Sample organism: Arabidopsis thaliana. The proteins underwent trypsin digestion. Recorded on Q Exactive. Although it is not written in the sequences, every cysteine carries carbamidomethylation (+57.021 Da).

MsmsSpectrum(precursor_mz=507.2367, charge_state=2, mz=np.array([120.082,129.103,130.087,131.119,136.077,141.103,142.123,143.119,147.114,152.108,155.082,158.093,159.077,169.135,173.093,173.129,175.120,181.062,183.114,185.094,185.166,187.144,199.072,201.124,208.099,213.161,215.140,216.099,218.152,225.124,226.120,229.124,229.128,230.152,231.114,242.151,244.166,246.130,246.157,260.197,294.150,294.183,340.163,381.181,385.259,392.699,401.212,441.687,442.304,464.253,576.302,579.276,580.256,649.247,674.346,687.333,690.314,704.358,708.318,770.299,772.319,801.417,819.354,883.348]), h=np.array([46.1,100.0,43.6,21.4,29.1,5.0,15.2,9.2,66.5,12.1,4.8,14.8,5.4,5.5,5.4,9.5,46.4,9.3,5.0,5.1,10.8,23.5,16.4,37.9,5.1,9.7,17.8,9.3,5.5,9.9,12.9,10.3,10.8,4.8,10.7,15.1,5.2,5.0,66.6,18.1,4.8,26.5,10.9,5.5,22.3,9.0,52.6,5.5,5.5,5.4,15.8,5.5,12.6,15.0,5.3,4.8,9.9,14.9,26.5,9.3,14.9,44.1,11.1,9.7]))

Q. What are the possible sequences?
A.
1) LQEDFSM[Oxidation]K (prob. 98%)

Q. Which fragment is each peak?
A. 147.114 = y1, 294.150 = y2, 381.181 = y3, 772.319 = y6, 242.151 = b2, 129.103 = y1-H2O, 130.087 = y1-NH3, 230.152 = y2-CH4SO, 464.253 = y4-CH4SO, 579.276 = y5-CH4SO, 708.318 = y6-CH4SO, 883.348 = y7-NH3, 441.687 = y7-H2O^2, 225.124 = b2-NH3, 120.082 = imm. F

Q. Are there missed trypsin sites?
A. The peptide contains none.

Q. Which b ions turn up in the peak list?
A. b2.

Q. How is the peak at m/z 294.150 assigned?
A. The peak at m/z 294.150 comes from y2, that is, the last 2 residues (MK), charge 1+.

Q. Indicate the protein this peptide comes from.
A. Flavonol-3-O-rhamnosyltransferase (UGT78D1, Q9S9P6), residues 429 to 436.